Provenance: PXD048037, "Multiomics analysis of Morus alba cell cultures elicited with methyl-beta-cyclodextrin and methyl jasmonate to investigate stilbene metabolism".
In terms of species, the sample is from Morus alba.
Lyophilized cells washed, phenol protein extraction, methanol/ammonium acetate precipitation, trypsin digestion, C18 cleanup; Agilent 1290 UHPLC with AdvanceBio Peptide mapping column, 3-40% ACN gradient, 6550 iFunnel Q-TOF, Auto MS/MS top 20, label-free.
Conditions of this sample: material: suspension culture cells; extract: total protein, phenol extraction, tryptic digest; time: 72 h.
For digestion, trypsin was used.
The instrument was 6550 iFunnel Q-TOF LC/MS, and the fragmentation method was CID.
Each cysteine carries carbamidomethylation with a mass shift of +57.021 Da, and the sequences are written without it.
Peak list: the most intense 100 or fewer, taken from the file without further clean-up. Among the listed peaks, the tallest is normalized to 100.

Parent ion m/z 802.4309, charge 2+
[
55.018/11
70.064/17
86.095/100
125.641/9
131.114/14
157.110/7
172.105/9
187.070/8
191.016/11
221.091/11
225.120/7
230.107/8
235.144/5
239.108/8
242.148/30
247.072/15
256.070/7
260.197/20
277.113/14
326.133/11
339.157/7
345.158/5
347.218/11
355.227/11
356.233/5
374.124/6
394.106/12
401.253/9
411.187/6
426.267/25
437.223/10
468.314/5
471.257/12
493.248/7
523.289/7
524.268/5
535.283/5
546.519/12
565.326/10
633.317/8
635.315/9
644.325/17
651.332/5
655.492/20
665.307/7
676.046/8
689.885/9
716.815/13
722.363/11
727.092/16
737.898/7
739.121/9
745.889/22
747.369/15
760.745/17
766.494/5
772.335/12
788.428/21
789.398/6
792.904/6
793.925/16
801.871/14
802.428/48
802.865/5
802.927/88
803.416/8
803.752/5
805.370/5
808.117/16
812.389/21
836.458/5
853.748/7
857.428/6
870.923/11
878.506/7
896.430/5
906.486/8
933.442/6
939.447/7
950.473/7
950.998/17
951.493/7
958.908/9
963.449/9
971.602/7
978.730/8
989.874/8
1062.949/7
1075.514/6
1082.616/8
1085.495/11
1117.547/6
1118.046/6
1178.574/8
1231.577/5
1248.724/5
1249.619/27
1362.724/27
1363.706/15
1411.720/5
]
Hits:
* IQLADLDLAEFDIK [99%]
Elemental formula: C73H118N16O24
Monoisotopic mass: 1602.8505 Da
Mass error: -2.0 ppm
Intensity explained: 39%
Bond coverage: 8 of 13
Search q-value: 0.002
From protein: peptidylprolyl isomerase (L484_015821, W9RDP0)
Cleavage: one end was not made by the enzyme
Peaks accounted for: y2 260.197; y5 651.332; y6 722.363; y8 950.473; y10 1178.574; y11 1249.619; y12 1362.724; y13 2+ 745.889; b2 242.148; b3 355.227; b4 426.267; y5-H2O 633.317; y8-NH3 933.442; b2-NH3 225.120; b5-H2O 523.289; b5-NH3 524.268; precursor-NH3 2+ 793.925; precursor 2+ 802.428; imm(L/I) 86.095; b3 isotope 356.233; precursor 2+ isotope 802.927